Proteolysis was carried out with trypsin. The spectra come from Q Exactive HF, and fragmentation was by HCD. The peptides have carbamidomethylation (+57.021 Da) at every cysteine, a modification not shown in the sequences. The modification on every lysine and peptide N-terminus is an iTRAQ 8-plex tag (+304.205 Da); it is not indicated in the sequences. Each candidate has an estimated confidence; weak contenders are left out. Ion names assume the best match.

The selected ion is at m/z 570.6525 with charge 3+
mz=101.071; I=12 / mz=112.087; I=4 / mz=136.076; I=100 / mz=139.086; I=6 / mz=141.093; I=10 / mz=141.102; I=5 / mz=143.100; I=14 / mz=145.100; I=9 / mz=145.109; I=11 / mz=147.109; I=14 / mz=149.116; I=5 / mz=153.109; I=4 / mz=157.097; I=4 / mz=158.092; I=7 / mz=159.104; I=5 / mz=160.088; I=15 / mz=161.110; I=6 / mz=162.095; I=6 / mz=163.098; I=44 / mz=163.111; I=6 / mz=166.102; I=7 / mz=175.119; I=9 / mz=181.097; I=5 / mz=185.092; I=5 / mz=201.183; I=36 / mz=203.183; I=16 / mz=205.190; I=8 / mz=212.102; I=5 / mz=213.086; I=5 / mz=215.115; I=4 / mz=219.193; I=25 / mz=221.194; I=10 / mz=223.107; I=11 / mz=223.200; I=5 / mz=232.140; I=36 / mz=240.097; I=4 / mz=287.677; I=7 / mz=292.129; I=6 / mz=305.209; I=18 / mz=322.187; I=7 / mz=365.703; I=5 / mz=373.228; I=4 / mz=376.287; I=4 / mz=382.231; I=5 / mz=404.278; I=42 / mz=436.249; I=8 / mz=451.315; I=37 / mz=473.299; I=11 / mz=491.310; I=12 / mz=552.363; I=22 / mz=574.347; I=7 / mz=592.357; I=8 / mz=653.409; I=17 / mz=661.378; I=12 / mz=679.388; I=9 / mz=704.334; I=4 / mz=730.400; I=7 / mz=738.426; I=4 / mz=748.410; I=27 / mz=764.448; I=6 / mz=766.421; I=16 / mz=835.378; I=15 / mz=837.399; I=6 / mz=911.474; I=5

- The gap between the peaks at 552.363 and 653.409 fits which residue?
  Delta = 101.046; match: threonine (T) (residue mass 101.048).

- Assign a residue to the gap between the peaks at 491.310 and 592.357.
  The gap equals 101.047 and corresponds to threonine (T), which has a residue mass of 101.048.

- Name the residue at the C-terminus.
  K (lysine).

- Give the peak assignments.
  451.315 is y1 +K, 552.363 is y2 +T, 653.409 is y3 +T, 404.278 is b1 +V, 491.310 is b2 +S, 592.357 is b3 +T, 679.388 is b4 +S, 766.421 is b5 +S, 382.231 is y4-H2O++, 473.299 is b2-H2O, 574.347 is b3-H2O, 661.378 is b4-H2O, 748.410 is b5-H2O, 911.474 is b6-H2O, 376.287 is a1, 738.426 is a5, 292.129 is internal-YQ, 101.071 is immonium Q, 136.076 is immonium Y, 305.209 is tag ion

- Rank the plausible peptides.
  1. VSTSSYQTTK	firm

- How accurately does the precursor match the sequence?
  Calc. m/z 570.6558, error -5.9 ppm.

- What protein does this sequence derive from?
  Glutamate-1-semialdehyde 2,1-aminomutase (hemL, B0JPW6), residues 2 to 11.

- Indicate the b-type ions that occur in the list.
  b1, b2, b3, b4 and b5.